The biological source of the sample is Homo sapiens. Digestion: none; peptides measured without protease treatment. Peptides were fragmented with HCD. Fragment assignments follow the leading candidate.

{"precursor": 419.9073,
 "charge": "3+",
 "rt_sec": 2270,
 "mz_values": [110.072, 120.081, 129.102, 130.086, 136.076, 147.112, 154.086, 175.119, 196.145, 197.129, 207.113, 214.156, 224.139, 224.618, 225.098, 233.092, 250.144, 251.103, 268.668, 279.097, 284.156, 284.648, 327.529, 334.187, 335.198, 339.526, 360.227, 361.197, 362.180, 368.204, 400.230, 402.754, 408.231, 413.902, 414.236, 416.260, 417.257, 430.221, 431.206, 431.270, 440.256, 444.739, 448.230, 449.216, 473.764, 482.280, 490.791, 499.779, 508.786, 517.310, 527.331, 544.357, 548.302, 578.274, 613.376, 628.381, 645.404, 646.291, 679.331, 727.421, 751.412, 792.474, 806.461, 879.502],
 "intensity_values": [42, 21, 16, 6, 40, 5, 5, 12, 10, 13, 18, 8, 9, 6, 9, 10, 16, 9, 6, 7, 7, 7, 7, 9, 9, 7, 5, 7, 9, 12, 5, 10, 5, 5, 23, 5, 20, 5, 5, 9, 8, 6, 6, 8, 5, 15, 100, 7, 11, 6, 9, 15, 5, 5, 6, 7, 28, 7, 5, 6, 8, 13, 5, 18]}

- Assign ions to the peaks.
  {"y(1) +K": 147.112, "y(3) +RQ": 431.270, "y(4) +L": 544.357, "y(5) +T": 645.404, "y(6) +F": 792.474, "y(7) +S": 879.502, "y(7)^2": 440.256, "y(8)^2 +H": 508.786, "y(8)^3": 339.526, "y(1)-H2O": 129.102, "y(1)-NH3": 130.086, "y(4)-NH3": 527.331, "y(5)-NH3": 628.381, "y(8)-H2O^2": 499.779, "b(2)-H2O": 224.139, "b(3)-H2O": 361.197, "b(3)-NH3": 362.180, "b(4)-H2O": 448.230, "b(4)-NH3": 449.216, "b(4)-H2O^2": 224.618, "a(2)": 214.156, "precursor-H2O^3": 413.902, "precursor-NH3^3": 414.236, "immonium H": 110.072, "immonium F": 120.081}

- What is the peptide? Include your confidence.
    QLHSFTLRQK | firm
Probable second peptide in the scan: YDPRNPVNKR (3+), giving y(1) 175.119, b(2) 279.097, y(3) 417.257, y(5) 613.376, b(5) 646.291, y(6) 727.421